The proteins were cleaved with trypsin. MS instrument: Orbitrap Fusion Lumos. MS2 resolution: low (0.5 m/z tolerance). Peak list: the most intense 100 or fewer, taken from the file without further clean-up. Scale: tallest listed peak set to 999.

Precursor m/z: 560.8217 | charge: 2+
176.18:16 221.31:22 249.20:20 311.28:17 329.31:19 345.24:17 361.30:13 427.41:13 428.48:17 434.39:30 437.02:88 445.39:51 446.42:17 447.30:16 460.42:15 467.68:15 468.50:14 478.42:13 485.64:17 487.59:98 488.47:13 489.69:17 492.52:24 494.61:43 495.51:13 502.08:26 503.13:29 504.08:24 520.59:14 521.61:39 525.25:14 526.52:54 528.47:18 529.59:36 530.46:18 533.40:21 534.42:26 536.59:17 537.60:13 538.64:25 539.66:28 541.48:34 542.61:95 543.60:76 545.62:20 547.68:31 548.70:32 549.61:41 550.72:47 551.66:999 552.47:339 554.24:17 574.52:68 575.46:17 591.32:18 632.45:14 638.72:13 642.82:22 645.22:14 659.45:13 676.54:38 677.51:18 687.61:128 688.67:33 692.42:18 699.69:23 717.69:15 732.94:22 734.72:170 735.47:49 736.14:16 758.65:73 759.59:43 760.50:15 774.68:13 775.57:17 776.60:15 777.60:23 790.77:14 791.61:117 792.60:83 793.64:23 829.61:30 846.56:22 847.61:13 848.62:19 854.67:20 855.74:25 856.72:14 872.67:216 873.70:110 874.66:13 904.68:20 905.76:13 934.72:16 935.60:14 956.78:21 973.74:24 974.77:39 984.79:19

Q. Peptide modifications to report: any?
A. Negative.

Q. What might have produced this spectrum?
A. FTNALEGLKK
Probability: 0.99

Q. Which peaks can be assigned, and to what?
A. y4 = 445.39, y5 = 574.52, y6 = 687.61, y7 = 758.65, y8 = 872.67, y8++ = 437.02, y9 = 973.74, y9++ = 487.59, b4 = 434.39, b6 = 676.54, b8 = 846.56, b9 = 974.77, y8-H2O = 854.67, y8-NH3 = 855.74, b8-NH3 = 829.61, a2 = 221.31, prec-H2O++ = 551.66, y4 M+1 = 446.42, y5 M+1 = 575.46, b6 M+1 = 677.51, y6 M+1 = 688.67, y7 M+1 = 759.59, b8 M+1 = 847.61, y8-NH3 M+1 = 856.72, y8 M+1 = 873.70